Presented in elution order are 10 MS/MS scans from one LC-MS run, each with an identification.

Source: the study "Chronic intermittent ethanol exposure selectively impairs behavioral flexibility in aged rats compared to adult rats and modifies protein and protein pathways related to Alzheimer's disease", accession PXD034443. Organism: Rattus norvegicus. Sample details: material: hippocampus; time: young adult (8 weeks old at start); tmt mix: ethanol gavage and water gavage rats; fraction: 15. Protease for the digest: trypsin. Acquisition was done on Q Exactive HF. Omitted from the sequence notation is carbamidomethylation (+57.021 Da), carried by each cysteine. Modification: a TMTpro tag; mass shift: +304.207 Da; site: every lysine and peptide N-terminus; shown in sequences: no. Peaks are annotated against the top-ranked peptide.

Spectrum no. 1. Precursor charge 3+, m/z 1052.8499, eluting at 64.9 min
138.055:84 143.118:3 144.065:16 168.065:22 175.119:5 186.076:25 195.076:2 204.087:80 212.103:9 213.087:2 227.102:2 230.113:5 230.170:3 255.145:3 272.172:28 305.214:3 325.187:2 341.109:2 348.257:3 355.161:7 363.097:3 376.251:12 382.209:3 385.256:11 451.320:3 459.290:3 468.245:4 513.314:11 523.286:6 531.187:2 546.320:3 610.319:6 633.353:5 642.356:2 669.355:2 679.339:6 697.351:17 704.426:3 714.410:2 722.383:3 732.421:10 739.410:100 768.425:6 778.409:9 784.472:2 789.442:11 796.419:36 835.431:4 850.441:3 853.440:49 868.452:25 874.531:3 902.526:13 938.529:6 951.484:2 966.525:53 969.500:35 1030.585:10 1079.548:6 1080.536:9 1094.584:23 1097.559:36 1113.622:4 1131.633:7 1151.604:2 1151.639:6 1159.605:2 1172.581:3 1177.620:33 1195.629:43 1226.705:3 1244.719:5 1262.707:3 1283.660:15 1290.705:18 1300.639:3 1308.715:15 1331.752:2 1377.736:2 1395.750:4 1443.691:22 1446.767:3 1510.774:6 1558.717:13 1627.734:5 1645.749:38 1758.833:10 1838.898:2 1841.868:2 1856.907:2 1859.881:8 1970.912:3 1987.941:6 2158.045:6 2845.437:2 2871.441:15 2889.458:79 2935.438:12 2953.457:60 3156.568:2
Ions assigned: 175.119 is y1 | 272.172 is y2 | 385.256 is y3 | 513.314 is y4 | 642.356 is y5 | 739.410 is y6 | 868.452 is y7 | 969.500 is y8 | 1097.559 is y9 | 1283.660 is y11 | 1443.691 is y12 | 1558.717 is y13 | 1645.749 is y14 | 1758.833 is y15 | 1859.881 is y16 | 1987.941 is y17 | 2158.045 is y19 | 1172.581 is y21²⁺ | 376.251 is b1 | 523.286 is b2 | 610.319 is b3 | 697.351 is b4 | 796.419 is b5 | 853.440 is b6 | 966.525 is b7 | 1094.584 is b8 | 1195.629 is b9 | 1308.715 is b10 | 1395.750 is b11 | 1510.774 is b12 | 1856.907 is b15 | 255.145 is y2-NH3 | 722.383 is y6-NH3 | 850.441 is y7-H2O | 951.484 is y8-H2O | 1079.548 is y9-H2O | 1080.536 is y9-NH3 | 1627.734 is y14-H2O | 1841.868 is y16-H2O | 1970.912 is y17-NH3 | 459.290 is b2-CH4SO | 546.320 is b3-CH4SO | 633.353 is b4-CH4SO | 679.339 is b4-H2O | 732.421 is b5-CH4SO | 778.409 is b5-H2O | 789.442 is b6-CH4SO | 835.431 is b6-H2O | 902.526 is b7-CH4SO | 1030.585 is b8-CH4SO | 1131.633 is b9-CH4SO | 1177.620 is b9-H2O | 1244.719 is b10-CH4SO | 1290.705 is b10-H2O | 1331.752 is b11-CH4SO | 1377.736 is b11-H2O | 1446.767 is b12-CH4SO | 1838.898 is b15-H2O | 348.257 is a1 | 669.355 is a4 | 768.425 is a5 | 938.529 is a7 | 138.055 is HexNAc fragment oxonium | 144.065 is HexNAc fragment oxonium | 168.065 is HexNAc-2H2O oxonium | 186.076 is HexNAc-H2O oxonium | 204.087 is HexNAc oxonium | 2953.457 is Y0 | 212.103 is int QT-H2O | 227.102 is int EP | 230.113 is int QT | 355.161 is int PEQ | 363.097 is int SDC | 468.245 is int PEQL | 305.214 is intact tag
Top candidate: AM(+15.99)SSVGIQTISDCSVQTEPEQLPR with O-linked sugar of composition HexNAc1 (+203.079 Da); the site is not settled [high]

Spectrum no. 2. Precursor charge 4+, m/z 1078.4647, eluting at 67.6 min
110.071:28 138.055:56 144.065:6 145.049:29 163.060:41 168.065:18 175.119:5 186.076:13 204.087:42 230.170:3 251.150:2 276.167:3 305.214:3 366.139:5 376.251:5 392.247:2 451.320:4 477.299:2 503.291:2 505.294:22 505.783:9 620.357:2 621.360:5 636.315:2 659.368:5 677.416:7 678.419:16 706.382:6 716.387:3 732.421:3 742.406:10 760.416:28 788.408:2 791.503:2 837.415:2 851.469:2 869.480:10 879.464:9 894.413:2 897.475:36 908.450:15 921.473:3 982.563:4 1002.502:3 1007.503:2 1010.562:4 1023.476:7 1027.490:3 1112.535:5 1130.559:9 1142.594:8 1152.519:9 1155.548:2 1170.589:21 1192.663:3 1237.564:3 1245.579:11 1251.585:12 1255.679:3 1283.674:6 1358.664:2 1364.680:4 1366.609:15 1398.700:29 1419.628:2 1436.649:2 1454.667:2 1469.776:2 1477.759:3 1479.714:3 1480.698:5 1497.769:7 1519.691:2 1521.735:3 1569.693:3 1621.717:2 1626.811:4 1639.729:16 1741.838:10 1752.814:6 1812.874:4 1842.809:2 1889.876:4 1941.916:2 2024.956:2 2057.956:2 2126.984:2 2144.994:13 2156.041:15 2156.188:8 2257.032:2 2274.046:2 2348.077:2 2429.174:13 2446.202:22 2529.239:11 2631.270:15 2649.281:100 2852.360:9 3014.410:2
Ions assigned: 175.119 is y1 | 276.167 is y2 | 503.291 is y4 | 1436.649 is y12 | 1941.916 is y17 | 376.251 is b1 | 505.294 is b2 | 659.368 is b4 | 760.416 is b5 | 897.475 is b6 | 1010.562 is b7 | 505.783 is b7²⁺ | 1170.589 is b8 | 1283.674 is b9 | 1398.700 is b10 | 1497.769 is b11 | 1626.811 is b12 | 1741.838 is b13 | 1812.874 is b14 | 2057.956 is b16 | 1419.628 is y12-NH3 | 742.406 is b5-H2O | 879.464 is b6-H2O | 477.299 is a2 | 732.421 is a5 | 869.480 is a6 | 982.563 is a7 | 1142.594 is a8 | 1255.679 is a9 | 1469.776 is a11 | 138.055 is HexNAc fragment oxonium | 144.065 is HexNAc fragment oxonium | 168.065 is HexNAc-2H2O oxonium | 186.076 is HexNAc-H2O oxonium | 204.087 is HexNAc oxonium | 366.139 is HexHexNAc oxonium | 2446.202 is Y0 | 2649.281 is Y1 | 2852.360 is Y2 | 3014.410 is Y3 | 251.150 is int HL | 110.071 is H immonium | 305.214 is intact tag
Top candidate: AEPGTHLCIDVEDAMN(+1864.63)ITR [high]
Modifications: an N-glycan of composition HexNAc2Hex9 on N16 | Precursor error: +0.1 ppm | Backbone bonds with an ion: 17 of 18

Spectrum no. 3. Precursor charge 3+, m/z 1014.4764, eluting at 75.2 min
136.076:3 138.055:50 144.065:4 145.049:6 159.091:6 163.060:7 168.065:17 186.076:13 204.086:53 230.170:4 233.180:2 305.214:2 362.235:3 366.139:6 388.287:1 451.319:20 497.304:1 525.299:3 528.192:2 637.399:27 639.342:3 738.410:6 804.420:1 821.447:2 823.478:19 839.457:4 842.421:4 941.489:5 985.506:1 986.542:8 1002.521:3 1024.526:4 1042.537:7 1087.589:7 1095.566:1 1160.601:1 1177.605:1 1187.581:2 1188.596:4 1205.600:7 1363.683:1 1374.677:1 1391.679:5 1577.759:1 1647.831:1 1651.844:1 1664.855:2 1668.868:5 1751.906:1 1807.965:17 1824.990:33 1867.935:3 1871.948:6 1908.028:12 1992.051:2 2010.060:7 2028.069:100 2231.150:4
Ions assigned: 451.319 is y1 | 637.399 is y2 | 823.478 is y3 | 986.542 is y4 | 1087.589 is y5 | 362.235 is b1 | 525.299 is b2 | 639.342 is b3 | 738.410 is b4 | 839.457 is b5 | 1002.521 is b6 | 1188.596 is b7 | 1374.677 is b8 | 821.447 is b5-H2O | 497.304 is a2 | 1160.601 is a7 | 138.055 is HexNAc fragment oxonium | 144.065 is HexNAc fragment oxonium | 168.065 is HexNAc-2H2O oxonium | 186.076 is HexNAc-H2O oxonium | 204.086 is HexNAc oxonium | 366.139 is HexHexNAc oxonium | 528.192 is Hex2HexNAc oxonium | 1824.990 is Y0 | 2028.069 is Y1 | 2231.150 is Y2 | 136.076 is Y immonium | 159.091 is W immonium | 305.214 is intact tag
Top candidate: GYN(+1216.42)VTYWWK [high]
Modifications: an N-glycan of composition HexNAc2Hex5 on N3 | Precursor error: -0.4 ppm | Backbone bonds with an ion: 8 of 8

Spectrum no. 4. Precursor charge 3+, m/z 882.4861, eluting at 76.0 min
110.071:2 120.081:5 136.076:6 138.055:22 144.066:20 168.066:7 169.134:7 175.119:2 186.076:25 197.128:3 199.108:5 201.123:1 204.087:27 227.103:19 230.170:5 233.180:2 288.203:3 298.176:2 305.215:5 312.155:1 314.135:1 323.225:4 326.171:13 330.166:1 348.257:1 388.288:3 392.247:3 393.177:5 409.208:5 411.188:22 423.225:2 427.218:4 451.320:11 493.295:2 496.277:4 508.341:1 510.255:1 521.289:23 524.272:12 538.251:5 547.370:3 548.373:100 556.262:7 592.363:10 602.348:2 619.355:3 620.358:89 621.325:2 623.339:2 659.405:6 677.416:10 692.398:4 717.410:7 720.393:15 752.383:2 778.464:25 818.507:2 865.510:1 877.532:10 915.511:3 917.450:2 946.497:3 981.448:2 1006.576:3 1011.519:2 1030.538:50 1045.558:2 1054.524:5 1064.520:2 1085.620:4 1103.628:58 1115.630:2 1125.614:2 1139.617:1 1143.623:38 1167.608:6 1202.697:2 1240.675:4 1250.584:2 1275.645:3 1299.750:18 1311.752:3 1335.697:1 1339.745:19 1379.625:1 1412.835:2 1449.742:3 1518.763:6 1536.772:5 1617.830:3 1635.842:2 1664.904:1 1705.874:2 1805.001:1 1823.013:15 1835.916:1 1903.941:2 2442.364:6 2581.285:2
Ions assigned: 451.320 is y1 | 548.373 is y2 | 677.416 is y3 | 778.464 is y4 | 877.532 is y5 | 1006.576 is y6 | 1103.628 is y7 | 1202.697 is y8 | 1299.750 is y9 | 1412.835 is y10 | 1823.013 is y14 | 392.247 is b1 | 521.289 is b2 | 620.358 is b3 | 717.410 is b4 | 915.511 is b6 | 1030.538 is b7 | 1143.623 is b8 | 1240.675 is b9 | 1339.745 is b10 | 1664.904 is b13 | 659.405 is y3-H2O | 1085.620 is y7-H2O | 1805.001 is y14-H2O | 602.348 is b3-H2O | 1125.614 is b8-H2O | 493.295 is a2 | 592.363 is a3 | 1115.630 is a8 | 1311.752 is a10 | 138.055 is HexNAc fragment oxonium | 144.066 is HexNAc fragment oxonium | 168.066 is HexNAc-2H2O oxonium | 186.076 is HexNAc-H2O oxonium | 204.087 is HexNAc oxonium | 2442.364 is Y0 | 169.134 is int VP-CO | 197.128 is int VP | 199.108 is int PT | 201.123 is int VT | 227.103 is int PE | 312.155 is int TDI-H2O | 314.135 is int PTD | 326.171 is int EVP | 330.166 is int TDI | 411.188 is int PPTD | 423.225 is int EVPP | 427.218 is int PTDI | 524.272 is int PPTDI | 556.262 is int PEVTE | 621.325 is int PPTDIP | 623.339 is int PTDIPV | 305.215 is intact tag
Top candidate: SEVPPTDIPVPEVTEPK and O-linked sugar of composition HexNAc1 (+203.079 Da), position not fixed by the fragments [high]

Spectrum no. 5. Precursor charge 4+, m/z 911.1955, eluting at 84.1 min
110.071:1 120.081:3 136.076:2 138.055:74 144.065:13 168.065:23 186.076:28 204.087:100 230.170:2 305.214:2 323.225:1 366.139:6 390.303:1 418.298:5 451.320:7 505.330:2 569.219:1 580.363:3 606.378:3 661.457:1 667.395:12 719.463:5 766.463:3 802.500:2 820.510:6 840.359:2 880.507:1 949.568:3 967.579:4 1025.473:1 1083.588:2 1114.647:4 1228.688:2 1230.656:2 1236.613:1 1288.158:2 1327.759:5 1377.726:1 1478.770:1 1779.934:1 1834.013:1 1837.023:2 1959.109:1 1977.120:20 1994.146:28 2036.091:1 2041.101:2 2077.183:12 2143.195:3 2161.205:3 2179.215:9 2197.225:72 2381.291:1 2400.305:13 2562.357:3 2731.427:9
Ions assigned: 451.320 is y1 | 580.363 is y2 | 667.395 is y3 | 766.463 is y4 | 880.507 is y5 | 418.298 is b1 | 505.330 is b2 | 606.378 is b3 | 719.463 is b4 | 820.510 is b5 | 967.579 is b6 | 1114.647 is b7 | 1228.688 is b8 | 1327.759 is b9 | 802.500 is b5-H2O | 949.568 is b6-H2O | 390.303 is a1 | 138.055 is HexNAc fragment oxonium | 144.065 is HexNAc fragment oxonium | 168.065 is HexNAc-2H2O oxonium | 186.076 is HexNAc-H2O oxonium | 204.087 is HexNAc oxonium | 366.139 is HexHexNAc oxonium | 1994.146 is Y0 | 2197.225 is Y1 | 2400.305 is Y2 | 2562.357 is Y3 | 120.081 is F immonium | 305.214 is intact tag
Top candidate: ISTLTFFNVSEK plus an N-glycan near 1648 Da; its composition is open [high]

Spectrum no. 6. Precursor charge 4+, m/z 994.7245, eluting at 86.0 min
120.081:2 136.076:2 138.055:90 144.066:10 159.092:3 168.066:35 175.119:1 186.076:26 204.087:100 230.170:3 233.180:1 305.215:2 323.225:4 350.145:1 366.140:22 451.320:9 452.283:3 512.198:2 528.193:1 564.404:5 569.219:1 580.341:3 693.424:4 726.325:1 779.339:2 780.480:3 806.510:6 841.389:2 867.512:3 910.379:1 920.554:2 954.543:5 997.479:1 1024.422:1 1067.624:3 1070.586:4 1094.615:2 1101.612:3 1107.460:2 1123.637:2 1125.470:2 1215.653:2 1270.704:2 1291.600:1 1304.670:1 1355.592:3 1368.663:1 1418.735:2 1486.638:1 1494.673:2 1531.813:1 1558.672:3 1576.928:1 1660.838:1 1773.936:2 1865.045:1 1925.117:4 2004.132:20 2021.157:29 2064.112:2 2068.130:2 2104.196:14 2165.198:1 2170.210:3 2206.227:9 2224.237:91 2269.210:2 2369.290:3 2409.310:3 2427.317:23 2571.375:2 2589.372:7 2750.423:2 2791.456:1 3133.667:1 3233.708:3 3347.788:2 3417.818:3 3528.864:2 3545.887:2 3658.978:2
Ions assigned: 451.320 is y1 | 564.404 is y2 | 780.480 is y4 | 867.512 is y5 | 954.543 is y6 | 1101.612 is y7 | 1215.653 is y8 | 452.283 is b1 | 580.341 is b2 | 693.424 is b3 | 806.510 is b4 | 920.554 is b5 | 1067.624 is b6 | 138.055 is HexNAc fragment oxonium | 144.066 is HexNAc fragment oxonium | 168.066 is HexNAc-2H2O oxonium | 186.076 is HexNAc-H2O oxonium | 204.087 is HexNAc oxonium | 366.140 is HexHexNAc oxonium | 528.193 is Hex2HexNAc oxonium | 2021.157 is Y0 | 2224.237 is Y1 | 2427.317 is Y2 | 2589.372 is Y3 | 120.081 is F immonium | 305.215 is intact tag
Top candidate: FQLLNFSSSELK with an N-glycan of about 1955 Da, composition not settled [high]

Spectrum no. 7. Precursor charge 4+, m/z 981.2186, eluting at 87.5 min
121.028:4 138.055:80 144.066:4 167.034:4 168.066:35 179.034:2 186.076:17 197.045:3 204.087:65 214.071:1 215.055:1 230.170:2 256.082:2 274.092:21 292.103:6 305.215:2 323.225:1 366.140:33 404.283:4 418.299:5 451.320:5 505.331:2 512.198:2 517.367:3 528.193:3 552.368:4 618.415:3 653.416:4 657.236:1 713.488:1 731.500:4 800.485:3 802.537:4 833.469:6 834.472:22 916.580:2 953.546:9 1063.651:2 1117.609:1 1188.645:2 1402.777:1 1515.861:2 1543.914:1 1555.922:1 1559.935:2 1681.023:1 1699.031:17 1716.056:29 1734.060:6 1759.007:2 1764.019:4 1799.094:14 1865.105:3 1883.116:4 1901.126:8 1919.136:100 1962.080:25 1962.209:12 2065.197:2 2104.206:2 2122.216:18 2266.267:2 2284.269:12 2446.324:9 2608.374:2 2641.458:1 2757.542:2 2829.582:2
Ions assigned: 451.320 is y1 | 552.368 is y2 | 653.416 is y3 | 800.485 is y4 | 404.283 is b1 | 517.367 is b2 | 618.415 is b3 | 731.500 is b4 | 802.537 is b5 | 916.580 is b6 | 1063.651 is b7 | 713.488 is b4-H2O | 138.055 is HexNAc fragment oxonium | 144.066 is HexNAc fragment oxonium | 168.066 is HexNAc-2H2O oxonium | 186.076 is HexNAc-H2O oxonium | 204.087 is HexNAc oxonium | 274.092 is NeuAc-H2O oxonium | 292.103 is NeuAc oxonium | 366.140 is HexHexNAc oxonium | 512.198 is HexHexNAcFuc oxonium | 528.193 is Hex2HexNAc oxonium | 657.236 is HexHexNAcNeuAc oxonium | 1716.056 is Y0 | 1919.136 is Y1 | 2065.197 is Y1+Fuc | 2122.216 is Y2 | 2284.269 is Y3 | 2446.324 is Y4 | 2608.374 is Y5 | 305.215 is intact tag
Top candidate: VLTLANFTTK with an N-glycan of about 2206 Da, composition not settled [high]

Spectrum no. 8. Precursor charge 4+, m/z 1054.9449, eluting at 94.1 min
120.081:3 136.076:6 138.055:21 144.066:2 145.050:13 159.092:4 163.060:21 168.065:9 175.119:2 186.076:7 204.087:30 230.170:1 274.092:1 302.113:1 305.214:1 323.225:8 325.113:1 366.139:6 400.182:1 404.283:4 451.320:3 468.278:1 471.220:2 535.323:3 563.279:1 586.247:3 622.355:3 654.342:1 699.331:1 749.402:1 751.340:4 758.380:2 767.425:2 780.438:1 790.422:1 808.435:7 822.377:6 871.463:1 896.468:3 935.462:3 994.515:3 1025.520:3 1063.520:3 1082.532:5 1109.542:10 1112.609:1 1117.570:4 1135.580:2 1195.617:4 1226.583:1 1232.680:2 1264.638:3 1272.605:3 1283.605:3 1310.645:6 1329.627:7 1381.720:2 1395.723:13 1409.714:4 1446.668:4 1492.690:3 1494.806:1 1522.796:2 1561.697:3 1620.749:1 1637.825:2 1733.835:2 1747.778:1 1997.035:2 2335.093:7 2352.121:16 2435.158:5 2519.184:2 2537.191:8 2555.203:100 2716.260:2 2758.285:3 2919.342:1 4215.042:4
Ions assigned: 175.119 is y1 | 404.283 is b1 | 535.323 is b2 | 622.355 is b3 | 808.435 is b4 | 994.515 is b5 | 1109.542 is b6 | 1272.605 is b7 | 1329.627 is b8 | 1492.690 is b9 | 1620.749 is b10 | 1733.835 is b11 | 790.422 is b4-H2O | 780.438 is a4 | 138.055 is HexNAc fragment oxonium | 144.066 is HexNAc fragment oxonium | 168.065 is HexNAc-2H2O oxonium | 186.076 is HexNAc-H2O oxonium | 204.087 is HexNAc oxonium | 366.139 is HexHexNAc oxonium | 2352.121 is Y0 | 2555.203 is Y1 | 2758.285 is Y2 | 302.113 is int WD | 136.076 is Y immonium | 159.092 is W immonium | 305.214 is intact tag
Top candidate: VMSWWDYGYQIAGMAN(+1864.63)R [high]
Modifications: an N-glycan of composition HexNAc2Hex9 on N16 | Precursor error: +0.3 ppm | Backbone bonds with an ion: 12 of 16

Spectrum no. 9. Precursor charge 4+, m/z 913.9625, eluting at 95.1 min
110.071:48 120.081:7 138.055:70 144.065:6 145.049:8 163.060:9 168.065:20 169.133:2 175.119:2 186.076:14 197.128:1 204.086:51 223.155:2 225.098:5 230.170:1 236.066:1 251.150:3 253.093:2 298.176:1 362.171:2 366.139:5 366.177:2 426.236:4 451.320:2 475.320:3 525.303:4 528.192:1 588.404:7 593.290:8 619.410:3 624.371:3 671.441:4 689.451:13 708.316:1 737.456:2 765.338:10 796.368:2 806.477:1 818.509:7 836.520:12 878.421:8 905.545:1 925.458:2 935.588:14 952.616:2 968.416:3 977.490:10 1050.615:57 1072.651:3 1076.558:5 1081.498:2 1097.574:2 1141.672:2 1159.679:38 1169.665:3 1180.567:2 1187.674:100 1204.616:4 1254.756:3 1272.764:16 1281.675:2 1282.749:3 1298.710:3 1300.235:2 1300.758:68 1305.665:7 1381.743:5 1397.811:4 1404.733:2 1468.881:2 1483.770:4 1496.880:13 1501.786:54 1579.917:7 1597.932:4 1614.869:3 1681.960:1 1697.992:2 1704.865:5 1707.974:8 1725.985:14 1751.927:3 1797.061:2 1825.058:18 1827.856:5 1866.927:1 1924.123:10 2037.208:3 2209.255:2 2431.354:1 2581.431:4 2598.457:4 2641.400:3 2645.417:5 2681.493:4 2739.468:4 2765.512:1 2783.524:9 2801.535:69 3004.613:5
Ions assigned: 175.119 is y1 | 1298.710 is y12 | 475.320 is b2 | 588.404 is b3 | 689.451 is b4 | 836.520 is b5 | 935.588 is b6 | 1050.615 is b7 | 1187.674 is b8 | 1300.758 is b9 | 1397.811 is b10 | 1496.880 is b11 | 1597.932 is b12 | 1725.985 is b13 | 1825.058 is b14 | 1924.123 is b15 | 2037.208 is b16 | 2209.255 is b18 | 1281.675 is y12-NH3 | 671.441 is b4-H2O | 818.509 is b5-H2O | 1169.665 is b8-H2O | 1282.749 is b9-H2O | 1579.917 is b12-H2O | 1707.974 is b13-H2O | 1159.679 is a8 | 1272.764 is a9 | 1468.881 is a11 | 1697.992 is a13 | 1797.061 is a14 | 138.055 is HexNAc fragment oxonium | 144.065 is HexNAc fragment oxonium | 168.065 is HexNAc-2H2O oxonium | 186.076 is HexNAc-H2O oxonium | 204.086 is HexNAc oxonium | 366.139 is HexHexNAc oxonium | 528.192 is Hex2HexNAc oxonium | 2598.457 is Y0 | 2801.535 is Y1 | 3004.613 is Y2 | 169.133 is int PV-CO | 197.128 is int PV | 223.155 is int HL-CO | 225.098 is int DH-CO | 251.150 is int HL | 253.093 is int DH | 298.176 is int PVT | 362.171 is int FVD | 366.177 is int DHL | 426.236 is int PVTQ | 525.303 is int PVTQV | 624.371 is int PVTQVV | 110.071 is H immonium | 120.081 is F immonium
Top candidate: GLLTFVDHLPVTQVVIGDTN(+1054.37)R [high]
Modifications: an N-glycan of composition HexNAc2Hex4 on N20 | Precursor error: +0.2 ppm | Backbone bonds with an ion: 17 of 20

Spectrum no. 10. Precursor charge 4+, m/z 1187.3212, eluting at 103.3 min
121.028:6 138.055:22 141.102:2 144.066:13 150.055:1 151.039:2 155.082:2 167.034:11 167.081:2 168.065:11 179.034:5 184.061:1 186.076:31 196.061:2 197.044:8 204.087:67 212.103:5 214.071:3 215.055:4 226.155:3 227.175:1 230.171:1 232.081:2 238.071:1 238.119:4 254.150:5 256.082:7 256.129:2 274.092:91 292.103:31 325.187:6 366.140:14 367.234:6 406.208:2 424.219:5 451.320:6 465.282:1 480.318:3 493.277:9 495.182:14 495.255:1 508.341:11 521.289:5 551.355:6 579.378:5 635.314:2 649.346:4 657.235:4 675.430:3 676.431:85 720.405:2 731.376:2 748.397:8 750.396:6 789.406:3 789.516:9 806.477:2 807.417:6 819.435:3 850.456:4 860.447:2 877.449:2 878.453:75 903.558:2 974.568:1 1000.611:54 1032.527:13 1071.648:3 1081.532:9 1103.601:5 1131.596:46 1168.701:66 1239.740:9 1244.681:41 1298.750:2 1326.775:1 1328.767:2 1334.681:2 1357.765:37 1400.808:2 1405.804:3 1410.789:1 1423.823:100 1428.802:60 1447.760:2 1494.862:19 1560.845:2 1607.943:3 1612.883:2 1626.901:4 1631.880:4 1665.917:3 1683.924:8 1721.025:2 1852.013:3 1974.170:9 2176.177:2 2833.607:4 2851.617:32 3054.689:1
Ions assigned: 451.320 is y1 | 508.341 is y2 | 579.378 is y3 | 676.431 is y4 | 789.516 is y5 | 903.558 is y6 | 1000.611 is y7 | 1071.648 is y8 | 1168.701 is y9 | 1239.740 is y10 | 1326.775 is y11 | 1423.823 is y12 | 1494.862 is y13 | 1607.943 is y14 | 1721.025 is y15 | 1974.170 is y18 | 521.289 is b2 | 649.346 is b4 | 750.396 is b5 | 807.417 is b6 | 878.453 is b7 | 1032.527 is b9 | 1131.596 is b10 | 1244.681 is b11 | 1357.765 is b12 | 1428.802 is b13 | 1612.883 is b15 | 1683.924 is b16 | 1852.013 is b18 | 2176.177 is b21 | 1405.804 is y12-H2O | 789.406 is b6-H2O | 860.447 is b7-H2O | 1410.789 is b13-H2O | 1665.917 is b16-H2O | 850.456 is a7 | 1103.601 is a10 | 1400.808 is a13 | 138.055 is HexNAc fragment oxonium | 144.066 is HexNAc fragment oxonium | 168.065 is HexNAc-2H2O oxonium | 186.076 is HexNAc-H2O oxonium | 204.087 is HexNAc oxonium | 274.092 is NeuAc-H2O oxonium | 292.103 is NeuAc oxonium | 366.140 is HexHexNAc oxonium | 657.235 is HexHexNAcNeuAc oxonium | 2851.617 is Y0 | 3054.689 is Y1 | 155.082 is int PG | 212.103 is int PN | 227.175 is int LL | 238.119 is int APS-H2O | 254.150 is int PGV | 256.129 is int APS | 325.187 is int PNL | 367.234 is int PGVL | 424.219 is int PSAPA | 480.318 is int PGVLL | 493.277 is int PAPNL | 551.355 is int PGVLLA
Top candidate: TDGATGAPGVLLAPSAPAPNLPAGK with O-linked sugar of composition HexNAc2Hex2NeuAc4 (+1894.646 Da); the site is not settled [high]